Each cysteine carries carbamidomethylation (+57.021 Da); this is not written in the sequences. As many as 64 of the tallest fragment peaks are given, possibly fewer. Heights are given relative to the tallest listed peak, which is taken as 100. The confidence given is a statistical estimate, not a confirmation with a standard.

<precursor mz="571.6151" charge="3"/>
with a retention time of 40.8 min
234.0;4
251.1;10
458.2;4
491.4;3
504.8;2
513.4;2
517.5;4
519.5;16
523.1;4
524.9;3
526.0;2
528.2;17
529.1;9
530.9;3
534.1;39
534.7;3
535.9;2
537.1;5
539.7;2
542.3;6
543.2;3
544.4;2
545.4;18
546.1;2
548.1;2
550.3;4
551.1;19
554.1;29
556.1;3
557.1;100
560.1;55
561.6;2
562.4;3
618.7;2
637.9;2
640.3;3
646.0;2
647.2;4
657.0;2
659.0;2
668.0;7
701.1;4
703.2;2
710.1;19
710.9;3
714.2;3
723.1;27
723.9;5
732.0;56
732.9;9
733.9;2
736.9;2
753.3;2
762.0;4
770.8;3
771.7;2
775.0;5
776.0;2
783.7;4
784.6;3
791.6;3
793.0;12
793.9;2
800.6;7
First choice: LHGLPEQFLYGTATK + a calcium ion in place of two protons (+37.947 Da) (site open)
Estimated probability: 0.90
From protein: DNA topoisomerase 2-beta (TOP2B, Q02880); Location: 698-712; Precursor neutral mass: 1711.823 Da
Peak assignments: 251.1 (b2); 528.2 (b9-H2O++ or y14-H2O+++); 534.1 (y14+++); 640.3 (y6); 723.1 (y13-H2O++); 732.0 (y13++); 800.6 (y14++)

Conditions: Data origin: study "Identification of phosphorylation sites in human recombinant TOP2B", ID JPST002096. Sample organism: Homo sapiens. Sample conditions: strain: HEK293 (protein source); material: recombinant deubiquitinated TOP2B protein, gel band; method: nano C18 LC-MS/MS, LTQ-Orbitrap Velos Pro, CID top-10. The protease here was trypsin. Acquired with CID fragmentation. Low-resolution MS/MS; allow 0.5 m/z on fragment masses.